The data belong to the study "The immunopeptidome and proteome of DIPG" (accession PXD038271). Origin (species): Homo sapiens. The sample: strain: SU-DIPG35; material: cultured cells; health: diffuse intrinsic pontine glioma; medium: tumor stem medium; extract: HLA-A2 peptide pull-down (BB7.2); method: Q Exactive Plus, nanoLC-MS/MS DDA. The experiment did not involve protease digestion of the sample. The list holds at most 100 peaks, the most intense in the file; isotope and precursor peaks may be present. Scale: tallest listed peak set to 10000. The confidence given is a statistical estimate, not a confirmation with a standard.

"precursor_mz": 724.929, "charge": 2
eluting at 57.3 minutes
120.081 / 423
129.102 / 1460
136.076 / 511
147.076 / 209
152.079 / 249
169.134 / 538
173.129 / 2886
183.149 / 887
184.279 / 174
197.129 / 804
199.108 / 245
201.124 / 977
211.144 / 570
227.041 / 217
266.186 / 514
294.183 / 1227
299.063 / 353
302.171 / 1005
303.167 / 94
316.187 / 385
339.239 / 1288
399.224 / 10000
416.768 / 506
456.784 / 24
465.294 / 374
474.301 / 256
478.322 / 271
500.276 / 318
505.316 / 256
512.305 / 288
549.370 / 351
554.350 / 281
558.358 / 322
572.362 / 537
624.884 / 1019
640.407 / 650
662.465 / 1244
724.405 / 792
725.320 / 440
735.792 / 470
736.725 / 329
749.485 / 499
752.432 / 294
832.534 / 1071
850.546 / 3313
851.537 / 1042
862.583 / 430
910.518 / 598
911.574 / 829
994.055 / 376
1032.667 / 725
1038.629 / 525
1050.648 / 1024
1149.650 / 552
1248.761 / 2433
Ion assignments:
y3	302.171
y4	399.224
y5	500.276
y9	910.518
y10	1038.629
y12	1248.761
y12²⁺	624.884
b2	201.124
b7	749.485
b8	862.583
b10	1050.648
b10-H2O	1032.667
a2	173.129
VP-CO internal	169.134
PI-CO internal	183.149
VP internal	197.129
TP internal	199.108
PI internal	211.144
PPV internal	294.183
PIK internal	339.239
PIKPLI internal	662.465
Putative peptide: TVPIKPLISTPPVS
P(correct): 0.99
Intensity explained: 62%
Bond coverage: 8 of 13
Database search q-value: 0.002
Species: Homo sapiens
Neutral mass: 1447.843 Da
Order not shown by the fragments: T1-V2, P3-I4, P6-L7, P12-S14